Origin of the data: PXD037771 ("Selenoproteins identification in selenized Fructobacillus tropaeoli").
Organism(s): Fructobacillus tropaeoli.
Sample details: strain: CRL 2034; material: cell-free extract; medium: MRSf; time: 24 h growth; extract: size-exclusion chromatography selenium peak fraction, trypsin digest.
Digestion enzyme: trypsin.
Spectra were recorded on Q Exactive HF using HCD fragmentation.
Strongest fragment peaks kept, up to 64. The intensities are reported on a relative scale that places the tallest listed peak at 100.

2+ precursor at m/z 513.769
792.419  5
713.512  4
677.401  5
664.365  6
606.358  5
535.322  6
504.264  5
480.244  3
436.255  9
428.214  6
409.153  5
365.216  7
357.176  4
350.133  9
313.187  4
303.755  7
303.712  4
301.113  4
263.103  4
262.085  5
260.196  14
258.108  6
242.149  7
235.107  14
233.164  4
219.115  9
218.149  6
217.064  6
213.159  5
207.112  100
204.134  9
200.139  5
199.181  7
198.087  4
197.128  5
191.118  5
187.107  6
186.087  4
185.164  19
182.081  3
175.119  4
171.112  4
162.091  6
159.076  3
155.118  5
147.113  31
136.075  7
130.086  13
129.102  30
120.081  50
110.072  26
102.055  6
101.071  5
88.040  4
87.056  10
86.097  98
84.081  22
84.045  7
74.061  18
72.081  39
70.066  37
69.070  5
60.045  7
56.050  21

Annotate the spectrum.
y1 (147.113), y2 (218.149), y3 (365.216), y4 (436.255), y5 (535.322), y6 (606.358), y7 (677.401), y8 (792.419), b2 (235.107), b3 (350.133), y1-H2O (129.102), y1-NH3 (130.086), y2-H2O (200.139), a1 (60.045), a2 (207.112), int(AAV) (242.149), int(DAA) (258.108), int(AAVA) (313.187), int(DAAV) (357.176), imm(V) (72.081), imm(K-NH3) (84.081), imm(D) (88.040), imm(F) (120.081)

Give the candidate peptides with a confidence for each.
SFDAAVAFAK
Est. probability: 99%
Could also be: none